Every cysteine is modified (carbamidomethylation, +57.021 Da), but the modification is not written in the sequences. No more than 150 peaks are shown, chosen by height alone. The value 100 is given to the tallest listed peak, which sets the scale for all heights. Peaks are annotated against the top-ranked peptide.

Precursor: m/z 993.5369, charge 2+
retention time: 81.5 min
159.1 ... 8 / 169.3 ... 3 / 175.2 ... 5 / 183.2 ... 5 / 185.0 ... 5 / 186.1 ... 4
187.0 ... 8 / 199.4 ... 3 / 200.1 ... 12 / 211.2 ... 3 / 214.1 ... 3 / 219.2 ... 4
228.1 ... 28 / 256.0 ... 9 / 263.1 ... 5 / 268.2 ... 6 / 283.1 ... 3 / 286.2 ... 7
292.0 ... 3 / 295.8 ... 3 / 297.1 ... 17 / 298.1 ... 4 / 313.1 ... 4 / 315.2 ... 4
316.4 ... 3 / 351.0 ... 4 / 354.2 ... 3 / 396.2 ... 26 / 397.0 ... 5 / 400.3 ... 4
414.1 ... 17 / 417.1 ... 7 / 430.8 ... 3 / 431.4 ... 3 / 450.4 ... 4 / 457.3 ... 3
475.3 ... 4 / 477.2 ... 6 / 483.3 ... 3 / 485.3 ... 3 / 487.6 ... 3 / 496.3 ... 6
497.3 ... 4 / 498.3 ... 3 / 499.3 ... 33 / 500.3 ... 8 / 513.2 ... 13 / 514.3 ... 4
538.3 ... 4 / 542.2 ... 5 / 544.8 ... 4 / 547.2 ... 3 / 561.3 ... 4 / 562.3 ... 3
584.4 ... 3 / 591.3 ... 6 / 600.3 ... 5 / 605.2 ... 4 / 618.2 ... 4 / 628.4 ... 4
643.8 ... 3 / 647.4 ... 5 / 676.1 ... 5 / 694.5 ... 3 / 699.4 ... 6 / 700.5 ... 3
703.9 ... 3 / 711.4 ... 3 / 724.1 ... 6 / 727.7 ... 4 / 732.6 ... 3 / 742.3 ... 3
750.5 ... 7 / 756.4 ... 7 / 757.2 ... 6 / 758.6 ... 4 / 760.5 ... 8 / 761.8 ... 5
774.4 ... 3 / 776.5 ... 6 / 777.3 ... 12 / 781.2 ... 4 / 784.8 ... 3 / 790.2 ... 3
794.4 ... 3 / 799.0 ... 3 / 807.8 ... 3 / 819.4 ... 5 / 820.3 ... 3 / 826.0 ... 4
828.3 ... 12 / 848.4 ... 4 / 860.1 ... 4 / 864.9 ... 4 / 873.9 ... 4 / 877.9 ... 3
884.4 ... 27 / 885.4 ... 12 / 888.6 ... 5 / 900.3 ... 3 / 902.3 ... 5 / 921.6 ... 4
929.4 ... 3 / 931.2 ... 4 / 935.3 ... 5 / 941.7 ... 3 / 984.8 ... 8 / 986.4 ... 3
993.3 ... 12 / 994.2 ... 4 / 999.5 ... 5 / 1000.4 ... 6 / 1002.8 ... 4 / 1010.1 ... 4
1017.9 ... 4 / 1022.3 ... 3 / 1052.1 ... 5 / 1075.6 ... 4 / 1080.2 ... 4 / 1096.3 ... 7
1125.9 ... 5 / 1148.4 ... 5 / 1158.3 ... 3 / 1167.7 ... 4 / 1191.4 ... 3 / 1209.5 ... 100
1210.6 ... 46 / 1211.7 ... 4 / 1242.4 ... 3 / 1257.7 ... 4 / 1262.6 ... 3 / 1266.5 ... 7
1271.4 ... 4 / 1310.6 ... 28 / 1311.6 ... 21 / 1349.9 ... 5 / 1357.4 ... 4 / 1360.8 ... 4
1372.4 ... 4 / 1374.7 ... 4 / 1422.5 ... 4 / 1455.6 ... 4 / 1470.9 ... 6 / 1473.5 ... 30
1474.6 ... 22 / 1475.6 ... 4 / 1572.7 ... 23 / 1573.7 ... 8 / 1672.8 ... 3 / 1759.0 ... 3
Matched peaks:
ion	m/z
y12	1209.5
y12+i	1210.6
y4	499.3
y14	1473.5
b2	228.1
y13	1310.6
y9	884.4
b4-H2O	396.2
y15	1572.7
y14+i	1474.6
y13+i	1311.6
b3-H2O	297.1
b4	414.1
b5	513.2
a2	200.1
y9+i	885.4
b7	777.3
y15+i	1573.7
y7	756.4
y6	699.4
y10	999.5
b5+i	514.3
b14	1374.7
y6+i	700.5
Possible identities:
1) NISVVYTPLN[+0.9840]GAGSIPVQR 95%
Modified residues: deamidation on N10
Theoretical neutral mass: 1985.0582 Da
Precursor error: +0.5 ppm
Bonds covered: 11 of 18
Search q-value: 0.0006
Species: Filifactor alocis
Measured neutral mass: 1985.059 Da

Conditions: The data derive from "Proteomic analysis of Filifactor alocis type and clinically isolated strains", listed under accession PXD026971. The sample derives from Filifactor alocis. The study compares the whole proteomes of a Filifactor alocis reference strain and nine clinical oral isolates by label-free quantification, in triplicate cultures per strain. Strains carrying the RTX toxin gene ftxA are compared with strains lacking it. For digestion, trypsin was used. Note that the data were acquired on Orbitrap Fusion with HCD fragmentation. Expect fragment mass errors of up to 0.5 m/z.